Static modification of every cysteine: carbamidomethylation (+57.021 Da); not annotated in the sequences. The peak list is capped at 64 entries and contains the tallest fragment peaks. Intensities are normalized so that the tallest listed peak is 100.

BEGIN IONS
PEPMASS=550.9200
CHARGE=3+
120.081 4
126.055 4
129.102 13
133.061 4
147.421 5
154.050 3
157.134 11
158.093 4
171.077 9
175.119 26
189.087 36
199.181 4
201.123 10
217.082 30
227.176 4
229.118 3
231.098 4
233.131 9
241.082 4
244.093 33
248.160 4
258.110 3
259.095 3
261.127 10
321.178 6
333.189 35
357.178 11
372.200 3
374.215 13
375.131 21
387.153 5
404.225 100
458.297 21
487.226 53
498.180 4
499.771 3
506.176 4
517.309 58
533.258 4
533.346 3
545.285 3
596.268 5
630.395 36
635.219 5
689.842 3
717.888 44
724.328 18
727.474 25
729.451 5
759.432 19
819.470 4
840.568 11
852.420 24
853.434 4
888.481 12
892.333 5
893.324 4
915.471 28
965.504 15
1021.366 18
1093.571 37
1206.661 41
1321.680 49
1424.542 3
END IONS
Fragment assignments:
- 175.119: y1
- 333.189: y3
- 404.225: y4
- 517.309: y5
- 630.395: y6
- 759.432: y7
- 888.481: y8
- 244.093: b2
- 375.131: b3
- 506.176: b4
- 635.219: b5
- 892.333: b7
- 1021.366: b8
- 158.093: y1-NH3
- 499.771: y9-H2O²⁺
- 387.153: internal EQE
Peptide: DQMMEQEELIAGTR
Match probability: 0.99
Calculated monoisotopic mass: 1649.7389 Da; Species: Trichoplusia ni; Order not fixed by the main ion series: D1-Q2, G12-T13

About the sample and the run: Species in the dataset: Spodoptera frugiperda and Trichoplusia ni. Conditions of this sample: strain: High Five; material: cells; extract: tryptic peptides, high pH reversed-phase prefractionated; method: MaxQuant Andromeda peak list, HCD FTMS. Proteins were digested with trypsin. Multiply charged fragments may be listed at their singly charged m/z, since the data were charge-deconvoluted.